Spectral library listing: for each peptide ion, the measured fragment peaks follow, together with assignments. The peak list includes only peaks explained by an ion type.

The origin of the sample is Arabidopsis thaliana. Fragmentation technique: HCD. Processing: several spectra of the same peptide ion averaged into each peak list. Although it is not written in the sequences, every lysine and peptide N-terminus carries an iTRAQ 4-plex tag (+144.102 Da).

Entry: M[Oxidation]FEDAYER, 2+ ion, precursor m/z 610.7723
BEGIN PEAKS
136.076; 0.58 Imm-Y,
145.109; 1.00 whole tag,
158.092; 0.23 y1-17,
175.119; 0.99 y1,
207.113; 0.12 int. AY-28,
235.108; 0.05 int. AY,
287.136; 0.13 y2-17,
292.145; 0.12 b1,
293.113; 0.09 int. YE,
304.162; 0.07 y2,
392.143; 0.08 int. FED,
450.197; 0.12 y3-17,
504.257; 0.11 b3-64,
521.237; 0.05 y4-17,
538.262; 0.94 y4,
578.775; 0.12 parent-64^2,
619.284; 0.49 b4-64,
653.286; 0.23 y5,
683.281; 0.09 b4,
690.318; 0.22 b5-64,
782.332; 0.11 y6,
929.399; 0.30 y7
END PEAKS
Conf.: 99%